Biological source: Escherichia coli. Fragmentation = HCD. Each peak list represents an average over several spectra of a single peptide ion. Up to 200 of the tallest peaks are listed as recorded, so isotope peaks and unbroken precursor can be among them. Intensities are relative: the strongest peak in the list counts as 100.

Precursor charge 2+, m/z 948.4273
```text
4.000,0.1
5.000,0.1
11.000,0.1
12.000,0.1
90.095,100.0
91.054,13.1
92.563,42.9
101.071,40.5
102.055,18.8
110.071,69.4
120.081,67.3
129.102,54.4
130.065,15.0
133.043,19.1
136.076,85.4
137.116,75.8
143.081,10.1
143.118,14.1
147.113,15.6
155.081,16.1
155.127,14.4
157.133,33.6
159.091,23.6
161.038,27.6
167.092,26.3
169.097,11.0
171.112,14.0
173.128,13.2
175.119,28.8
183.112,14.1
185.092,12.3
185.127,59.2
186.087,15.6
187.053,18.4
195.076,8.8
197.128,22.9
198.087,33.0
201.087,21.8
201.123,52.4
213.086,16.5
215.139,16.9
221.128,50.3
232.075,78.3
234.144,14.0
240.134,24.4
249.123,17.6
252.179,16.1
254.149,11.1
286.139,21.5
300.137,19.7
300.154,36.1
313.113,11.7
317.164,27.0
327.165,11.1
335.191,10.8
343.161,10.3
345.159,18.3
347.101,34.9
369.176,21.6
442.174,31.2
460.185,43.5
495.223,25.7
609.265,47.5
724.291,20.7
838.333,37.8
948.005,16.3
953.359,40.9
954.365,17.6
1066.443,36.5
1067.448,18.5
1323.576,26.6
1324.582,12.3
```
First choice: GCAIDIGTVIDNDNC[+57.0215]TSK, probability 99%
Mods: carbamidomethylation on C15 | Source protein: UPF0381 protein YiiS (yiiS, P32162) | Position in protein: 12-29 | Protein's organism: Escherichia coli
Peak annotations:
129.102,y1-H2O
133.043,a2
147.113,y1
161.038,b2
232.075,b3
234.144,y2
286.139,int. DIG
300.154,int. AID
317.164,a4
335.191,y3
343.161,int. IDN
345.159,b4
442.174,b5-H2O
460.185,b5
495.223,y4
609.265,y5
724.291,y6
838.333,y7
953.359,y8
954.365,y8 iso1
1066.443,y9
1067.448,y9 iso1
1323.576,y12
1324.582,y12 iso1